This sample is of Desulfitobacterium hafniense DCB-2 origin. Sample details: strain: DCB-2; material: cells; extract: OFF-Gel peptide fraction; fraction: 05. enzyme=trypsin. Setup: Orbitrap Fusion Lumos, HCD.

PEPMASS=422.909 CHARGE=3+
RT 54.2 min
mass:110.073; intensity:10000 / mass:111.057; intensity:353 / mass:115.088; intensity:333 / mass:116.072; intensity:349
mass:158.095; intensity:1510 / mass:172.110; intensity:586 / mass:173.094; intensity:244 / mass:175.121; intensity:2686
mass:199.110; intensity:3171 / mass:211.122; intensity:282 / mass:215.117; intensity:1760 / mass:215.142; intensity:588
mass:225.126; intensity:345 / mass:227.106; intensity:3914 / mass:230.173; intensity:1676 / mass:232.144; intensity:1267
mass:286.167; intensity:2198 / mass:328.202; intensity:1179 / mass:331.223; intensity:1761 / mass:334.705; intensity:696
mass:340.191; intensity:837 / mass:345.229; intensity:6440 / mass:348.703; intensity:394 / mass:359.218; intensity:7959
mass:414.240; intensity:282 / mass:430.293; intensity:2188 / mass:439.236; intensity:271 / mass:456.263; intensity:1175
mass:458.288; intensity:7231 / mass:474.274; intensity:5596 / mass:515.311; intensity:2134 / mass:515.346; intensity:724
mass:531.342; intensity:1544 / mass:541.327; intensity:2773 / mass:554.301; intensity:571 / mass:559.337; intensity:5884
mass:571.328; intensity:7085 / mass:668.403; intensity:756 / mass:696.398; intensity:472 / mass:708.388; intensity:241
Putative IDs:
#1 [TMT6plex]-EVTHPELGR, 0.99
Mods: a TMT 6/10/11-plex tag on the N-terminus | Chemical formula: C52[13C]4H92N15[15N]O17 | Bond coverage: 8 of 8 | Organism: Desulfitobacterium hafniense | Order not shown by the fragments: none
Labelled peaks:
- Imm-H, 110.073
- y1-NH3+, 158.095
- y1+, 175.121
- internal PE-CO, 199.110
- y2-NH3+, 215.117
- internal PE, 227.106
- intact tag, 230.173
- y2+, 232.144
- y5++, 286.167
- y3-NH3+, 328.202
- a1+, 331.223
- internal PEL, 340.191
- y3+, 345.229
- b4++, 348.703
- b1+, 359.218
- a2+, 430.293
- y4-H2O+, 456.263
- b2+, 458.288
- y4+, 474.274
- a3+, 531.342
- b3-H2O+, 541.327
- y5-NH3+, 554.301
- b3+, 559.337
- y5+, 571.328
- a4+, 668.403
- b4+, 696.398
- y6+, 708.388